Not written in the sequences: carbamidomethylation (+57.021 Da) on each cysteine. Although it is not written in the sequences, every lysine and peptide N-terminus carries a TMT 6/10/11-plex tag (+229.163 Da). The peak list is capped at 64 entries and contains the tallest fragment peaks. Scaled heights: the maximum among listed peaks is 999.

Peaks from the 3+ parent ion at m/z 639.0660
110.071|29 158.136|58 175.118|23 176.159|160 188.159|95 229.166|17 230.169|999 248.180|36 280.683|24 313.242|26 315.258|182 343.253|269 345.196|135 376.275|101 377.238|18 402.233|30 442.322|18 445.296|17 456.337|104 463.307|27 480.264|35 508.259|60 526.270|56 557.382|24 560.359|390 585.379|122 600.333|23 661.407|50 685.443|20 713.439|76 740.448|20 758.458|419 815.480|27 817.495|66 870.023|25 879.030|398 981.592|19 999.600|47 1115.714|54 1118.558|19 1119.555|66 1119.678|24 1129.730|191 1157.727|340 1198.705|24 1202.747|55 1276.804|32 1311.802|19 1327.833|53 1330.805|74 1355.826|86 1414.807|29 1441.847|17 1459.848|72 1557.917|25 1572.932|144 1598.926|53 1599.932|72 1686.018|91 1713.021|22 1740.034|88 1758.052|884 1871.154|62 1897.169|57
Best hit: ILEQSKPTPSK (99%)
Elemental formula: C78[13C]12H154N17[15N]3O24; Calculated monoisotopic mass: 1914.1758 Da; Share of listed intensity explained: 57%; Protein: Cyclic nucleotide-binding domain-containing protein (NEMVEDRAFT_v1g245881, A7SKJ5); Residues: 1342-1352
Annotated peaks: 230.169 intact tag | 758.458 y5+ | 560.359 y3+ | 1157.727 b6+ | 343.253 b1+ | 1129.730 a6+ | 315.258 a1+ | 1572.932 y10+ | 585.379 b3+ | 456.337 b2+ | 376.275 y1+ | 1355.826 b8+ | 713.439 b4+ | 1330.805 y8+ | 1459.848 y9+ | 1202.747 y7+ | 1115.714 y6+ | 1327.833 a8+ | 661.407 y4+ | 463.307 y2+ | 280.683 y3++ | 557.382 a3+ | 740.448 y5-H2O+ | 685.443 a4+ | 445.296 y2-H2O+ | 1441.847 y9-H2O+

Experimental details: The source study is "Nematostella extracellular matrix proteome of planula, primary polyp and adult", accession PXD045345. The sample was prepared from Nematostella vectensis. The sample: material: decellularized mesoglea (extracellular matrix). The proteins were cleaved with trypsin. The data come from Q Exactive.